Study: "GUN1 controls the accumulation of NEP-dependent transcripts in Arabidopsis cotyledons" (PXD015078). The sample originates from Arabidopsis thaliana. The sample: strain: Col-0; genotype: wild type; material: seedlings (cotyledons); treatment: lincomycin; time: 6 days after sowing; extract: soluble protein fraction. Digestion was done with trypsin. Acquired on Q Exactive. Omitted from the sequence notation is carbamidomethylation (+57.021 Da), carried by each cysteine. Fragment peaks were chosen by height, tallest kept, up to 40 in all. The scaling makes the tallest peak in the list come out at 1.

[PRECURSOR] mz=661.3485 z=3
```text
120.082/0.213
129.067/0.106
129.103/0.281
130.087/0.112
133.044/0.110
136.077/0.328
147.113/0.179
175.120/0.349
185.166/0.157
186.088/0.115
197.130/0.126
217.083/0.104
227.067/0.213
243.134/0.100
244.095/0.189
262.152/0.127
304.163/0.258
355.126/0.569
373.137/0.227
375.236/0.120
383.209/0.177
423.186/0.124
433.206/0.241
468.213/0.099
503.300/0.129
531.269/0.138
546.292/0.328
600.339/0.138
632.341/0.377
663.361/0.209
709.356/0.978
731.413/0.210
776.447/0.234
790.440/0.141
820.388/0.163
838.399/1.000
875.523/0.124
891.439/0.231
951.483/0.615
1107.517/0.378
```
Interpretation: VLGHQQLVSECVEQLSR, 99%
Elemental formula: C83H140N26O28S | Calculated mass: 1981.0051 Da | Bond coverage: 10 of 16 | Precursor neutral mass: 1981.024 Da | Residues whose order the peaks leave open: V1-Q6, S9-E10
Peak identities: 175.120: y1 +R, 262.152: y2 +S, 375.236: y3 +L, 503.300: y4 +Q, 632.341: y5 +E, 731.413: y6 +V, 891.439: y7 +C, 1107.517: y9 +SE, 663.361: b6, 776.447: b7 +L, 875.523: b8 +V, 546.292: b10++ +SE, 185.166: a2, 133.044: Imm-C(cam)